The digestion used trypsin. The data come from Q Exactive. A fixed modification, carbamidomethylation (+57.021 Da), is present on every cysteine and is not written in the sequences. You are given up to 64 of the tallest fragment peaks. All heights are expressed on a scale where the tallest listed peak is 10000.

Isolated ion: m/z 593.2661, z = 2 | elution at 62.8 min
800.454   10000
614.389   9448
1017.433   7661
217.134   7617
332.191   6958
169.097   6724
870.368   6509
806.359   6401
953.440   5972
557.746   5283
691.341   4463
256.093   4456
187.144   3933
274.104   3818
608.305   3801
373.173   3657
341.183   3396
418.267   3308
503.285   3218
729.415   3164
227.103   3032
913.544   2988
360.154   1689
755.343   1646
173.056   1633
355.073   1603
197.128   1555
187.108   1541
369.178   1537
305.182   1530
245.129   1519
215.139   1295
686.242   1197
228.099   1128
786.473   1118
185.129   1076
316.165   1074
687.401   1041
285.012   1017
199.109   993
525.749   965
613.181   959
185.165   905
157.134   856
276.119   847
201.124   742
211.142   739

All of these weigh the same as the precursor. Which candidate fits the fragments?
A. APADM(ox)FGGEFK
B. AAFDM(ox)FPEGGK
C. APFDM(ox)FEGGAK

Option C. Matching the b and y ions to the spectrum gives 3 for A, 1 for B and 8 for C.

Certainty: firm, 99%
Assigned peaks:
- y9+, 1017.433
- y4+, 332.191
- b2+, 169.097
- y8+, 870.368
- y9-CH4SO+, 953.440
- y10++, 557.746
- y7-CH4SO+, 691.341
- y6+, 608.305
- int. PFD, 360.154
- y7+, 755.343
- b3+, 316.165
- y10-CH4SO++, 525.749
- y2-NH3+, 201.124
Probably mixed in: DGTIADPVLGTK/2 at m/z 593.82, with b2+ 173.056, b3+ 274.104, y3+ 305.182, y4+ 418.267, y6+ 614.389, y7+ 729.415, y8+ 800.454